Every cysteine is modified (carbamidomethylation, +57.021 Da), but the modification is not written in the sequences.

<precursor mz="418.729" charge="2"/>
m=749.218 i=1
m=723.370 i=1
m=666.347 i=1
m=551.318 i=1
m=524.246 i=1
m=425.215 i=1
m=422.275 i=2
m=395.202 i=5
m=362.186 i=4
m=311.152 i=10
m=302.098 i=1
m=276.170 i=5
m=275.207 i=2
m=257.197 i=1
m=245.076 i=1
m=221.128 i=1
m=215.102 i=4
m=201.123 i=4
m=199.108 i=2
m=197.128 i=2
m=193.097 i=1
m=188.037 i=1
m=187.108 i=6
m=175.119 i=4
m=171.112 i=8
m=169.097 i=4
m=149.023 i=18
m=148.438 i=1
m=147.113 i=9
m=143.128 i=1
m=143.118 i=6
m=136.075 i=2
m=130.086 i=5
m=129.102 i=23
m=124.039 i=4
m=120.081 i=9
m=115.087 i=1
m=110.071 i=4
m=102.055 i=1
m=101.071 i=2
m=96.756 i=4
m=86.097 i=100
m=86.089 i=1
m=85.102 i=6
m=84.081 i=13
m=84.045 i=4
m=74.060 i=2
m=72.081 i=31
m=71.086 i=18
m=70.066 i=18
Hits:
* LGDEFKK (99%)
PTMs: none
Intensity explained: 55%
Backbone bonds with an ion: 6 of 6
From protein: UTP--glucose-1-phosphate uridylyltransferase (TRIADDRAFT_32175, B3SAK4)
Neutral mass: 835.443 Da
Residues the ladder does not order: none
Peaks accounted for: 147.113 y(1), 275.207 y(2), 422.275 y(3), 551.318 y(4), 666.347 y(5), 723.370 y(6), 362.186 y(6)²⁺, 171.112 b(2), 129.102 y(1)-H2O, 130.086 y(1)-NH3, 257.197 y(2)-H2O, 143.118 a(2), 245.076 int DE, 276.170 int FK, 302.098 int GDE, 84.045 immonium E-H2O, 84.081 immonium K-NH3, 86.097 immonium L/I, 102.055 immonium E, 120.081 immonium F

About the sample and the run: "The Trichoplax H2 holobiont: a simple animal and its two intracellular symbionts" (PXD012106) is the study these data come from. Sample: Trichoplax sp. H2. Sample conditions: material: whole animals. Peptides were produced with trypsin as the protease. Data were collected with HCD fragmentation on Q Exactive.